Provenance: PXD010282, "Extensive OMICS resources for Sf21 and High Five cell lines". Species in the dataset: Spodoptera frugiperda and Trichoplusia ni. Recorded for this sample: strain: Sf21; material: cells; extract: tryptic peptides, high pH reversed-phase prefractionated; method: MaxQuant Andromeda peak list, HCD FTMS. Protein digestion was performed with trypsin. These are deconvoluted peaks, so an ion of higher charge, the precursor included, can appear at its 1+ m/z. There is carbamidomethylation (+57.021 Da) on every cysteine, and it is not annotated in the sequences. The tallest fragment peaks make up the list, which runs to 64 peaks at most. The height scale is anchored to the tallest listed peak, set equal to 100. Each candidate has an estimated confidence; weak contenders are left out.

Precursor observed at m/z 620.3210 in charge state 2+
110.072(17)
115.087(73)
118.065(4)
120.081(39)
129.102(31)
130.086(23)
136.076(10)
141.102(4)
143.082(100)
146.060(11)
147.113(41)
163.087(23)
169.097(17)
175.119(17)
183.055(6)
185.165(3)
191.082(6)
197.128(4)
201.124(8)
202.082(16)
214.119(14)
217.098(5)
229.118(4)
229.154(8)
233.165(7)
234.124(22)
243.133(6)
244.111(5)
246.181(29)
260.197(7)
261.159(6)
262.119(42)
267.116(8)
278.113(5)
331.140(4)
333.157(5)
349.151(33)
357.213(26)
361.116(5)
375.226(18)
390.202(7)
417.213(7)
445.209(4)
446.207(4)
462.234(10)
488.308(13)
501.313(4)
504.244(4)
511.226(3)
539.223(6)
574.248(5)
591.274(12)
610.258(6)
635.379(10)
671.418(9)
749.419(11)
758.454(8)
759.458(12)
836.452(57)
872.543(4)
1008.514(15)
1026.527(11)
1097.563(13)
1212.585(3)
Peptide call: AAAW(kyn)SNFIEVK (confidence 90%)
PTMs: oxidation to kynurenine on W4
Formula: C57H86N14O17
Error: -1.7 ppm
Bond coverage: 9 of 10
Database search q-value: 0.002
Source protein: SFRICE_007005 (SFRICE_007005, A0A2H1WK67)
Taxon: Spodoptera frugiperda
Measured neutral mass: 1238.627 Da
Order not shown by the fragments: none
Fragment ions: [(115.087, "a2"), (120.081, "imm(F)"), (129.102, "y1-H2O"), (130.086, "y1-NH3"), (143.082, "b2"), (147.113, "y1"), (201.124, "internal EV-CO"), (202.082, "internal SN"), (214.119, "b3"), (229.118, "internal EV"), (229.154, "y2-NH3"), (233.165, "internal FI-CO"), (234.124, "internal AW(kyn)-CO"), (243.133, "internal IE"), (246.181, "y2"), (261.159, "internal FI"), (262.119, "internal AW(kyn)"), (278.113, "internal W(kyn)S"), (331.140, "internal AW(kyn)S-H2O"), (333.157, "internal AAW(kyn)"), (349.151, "internal AW(kyn)S"), (357.213, "y3-H2O"), (375.226, "y3"), (390.202, "internal FIE"), (462.234, "internal SNFI"), (488.308, "y4"), (504.244, "internal NFIE"), (539.223, "internal W(kyn)SNF"), (635.379, "y5"), (749.419, "y6"), (836.452, "y7"), (1008.514, "y8-H2O"), (1026.527, "y8"), (1097.563, "y9")]